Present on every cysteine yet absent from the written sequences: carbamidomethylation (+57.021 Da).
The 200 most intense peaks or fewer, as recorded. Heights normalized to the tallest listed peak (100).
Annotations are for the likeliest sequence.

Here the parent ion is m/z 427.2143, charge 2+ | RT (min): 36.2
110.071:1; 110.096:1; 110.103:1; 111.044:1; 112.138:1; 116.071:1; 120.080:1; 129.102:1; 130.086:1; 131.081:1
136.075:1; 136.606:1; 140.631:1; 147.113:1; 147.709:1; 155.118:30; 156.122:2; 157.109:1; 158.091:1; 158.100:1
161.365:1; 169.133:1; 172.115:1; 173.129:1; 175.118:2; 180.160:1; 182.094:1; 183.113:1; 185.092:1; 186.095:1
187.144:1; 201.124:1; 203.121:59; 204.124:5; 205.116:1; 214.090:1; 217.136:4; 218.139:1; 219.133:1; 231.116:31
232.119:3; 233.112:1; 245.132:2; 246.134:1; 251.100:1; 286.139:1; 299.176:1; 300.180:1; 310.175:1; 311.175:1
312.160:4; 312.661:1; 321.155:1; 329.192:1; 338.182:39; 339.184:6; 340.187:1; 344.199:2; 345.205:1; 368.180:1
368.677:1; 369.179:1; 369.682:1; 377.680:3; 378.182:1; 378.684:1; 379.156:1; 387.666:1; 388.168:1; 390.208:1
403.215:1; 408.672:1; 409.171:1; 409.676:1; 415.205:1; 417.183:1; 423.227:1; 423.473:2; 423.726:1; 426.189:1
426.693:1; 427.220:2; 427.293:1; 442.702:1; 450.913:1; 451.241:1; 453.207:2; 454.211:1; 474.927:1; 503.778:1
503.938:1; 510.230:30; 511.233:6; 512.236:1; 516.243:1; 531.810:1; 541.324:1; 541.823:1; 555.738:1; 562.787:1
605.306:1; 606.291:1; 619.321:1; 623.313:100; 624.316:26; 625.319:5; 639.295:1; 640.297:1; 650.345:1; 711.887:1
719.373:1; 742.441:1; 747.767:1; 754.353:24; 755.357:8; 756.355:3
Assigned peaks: imm. Y (136.075); y1-H2O+ (157.109); y1-NH3+ (158.091); y1+ (175.118); a2+ (203.121); a2+ isotope (204.124); int(ML-CO) (217.136); int(ML-CO) isotope (218.139); b2+ (231.116); b2+ isotope (232.119); int(ML) (245.132); int(ML) isotope (246.134); int(LGD) (286.139); y5++ (312.160); y5++ isotope (312.661); y2-NH3+ (321.155); y2+ (338.182); y2+ isotope (339.184); y2+ 2nd isotope (340.187); b3+ (344.199); b3+ isotope (345.205); y6-H2O++ (368.677); y6-H2O++ isotope (369.179); y6-H2O++ 2nd isotope (369.682); y6++ (377.680); y6++ isotope (378.182); y6++ 2nd isotope (378.684); y3+ (453.207); y3+ isotope (454.211); y4+ (510.230); y4+ isotope (511.233); y4+ 2nd isotope (512.236); b5+ (516.243); y5-H2O+ (605.306); y5-NH3+ (606.291); y5+ (623.313); y5+ isotope (624.316); y5+ 2nd isotope (625.319); y6+ (754.353); y6+ isotope (755.357); y6+ 2nd isotope (756.355)
Sequence: VMLGDYR
Conf.: 99%
Other contenders: none close
Chemical formula: C37H60N10O11S
Calculated mass: 852.4164 Da
Error: -2.7 ppm
Matched intensity: 86%
Bond coverage: 6 of 6
Neutral mass: 852.414 Da
Order not fixed by the main ion series: none

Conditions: Origin (species): Homo sapiens. The experiment used HCD for fragmentation.